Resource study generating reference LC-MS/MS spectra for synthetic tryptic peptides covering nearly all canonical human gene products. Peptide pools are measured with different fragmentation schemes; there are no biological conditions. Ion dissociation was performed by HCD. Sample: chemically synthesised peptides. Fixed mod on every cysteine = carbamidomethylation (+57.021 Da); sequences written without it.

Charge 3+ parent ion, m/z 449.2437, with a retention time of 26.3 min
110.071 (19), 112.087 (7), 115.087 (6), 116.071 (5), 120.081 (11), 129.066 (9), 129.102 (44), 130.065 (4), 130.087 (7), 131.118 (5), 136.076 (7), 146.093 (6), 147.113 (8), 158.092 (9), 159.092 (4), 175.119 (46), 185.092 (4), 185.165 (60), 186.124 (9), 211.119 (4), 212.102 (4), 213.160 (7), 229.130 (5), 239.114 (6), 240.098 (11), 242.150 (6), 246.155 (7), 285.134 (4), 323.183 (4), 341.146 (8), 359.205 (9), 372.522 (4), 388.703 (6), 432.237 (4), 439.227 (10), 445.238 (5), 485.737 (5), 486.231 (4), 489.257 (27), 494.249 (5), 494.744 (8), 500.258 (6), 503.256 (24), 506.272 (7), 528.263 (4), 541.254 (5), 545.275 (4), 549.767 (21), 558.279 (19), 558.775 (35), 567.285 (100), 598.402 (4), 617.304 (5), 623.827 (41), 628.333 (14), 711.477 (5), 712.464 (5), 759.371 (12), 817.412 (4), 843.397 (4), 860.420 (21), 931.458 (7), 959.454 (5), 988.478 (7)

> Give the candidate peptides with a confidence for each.
VIQQTMRGWAR
Conf.: secure, 99%
Close rivals: none close

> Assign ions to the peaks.
112.09 = imm. R-NH3; 158.09 = y1-NH3; 159.09 = imm. W; 175.12 = y1; 185.17 = a2; 213.16 = b2; 229.13 = y2-NH3; 242.15 = int IQ; 246.16 = y2; 323.18 = y5^2+; 388.70 = y6^2+; 432.24 = y3; 439.23 = y7^2+; 489.26 = y4; 494.25 = y8-H2O^2+; 494.74 = y8-NH3^2+; 503.26 = y8^2+; 558.28 = y9-H2O^2+; 558.78 = y9-NH3^2+; 567.29 = y9^2+; 623.83 = y10^2+; 628.33 = y5-NH3; 759.37 = y6-NH3; 860.42 = y7-NH3; 988.48 = y8-NH3

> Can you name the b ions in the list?
b2.

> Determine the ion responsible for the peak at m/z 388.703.
That's y6^2+ at m/z 388.703, in other words the last 6 residues (MRGWAR), charge 2+.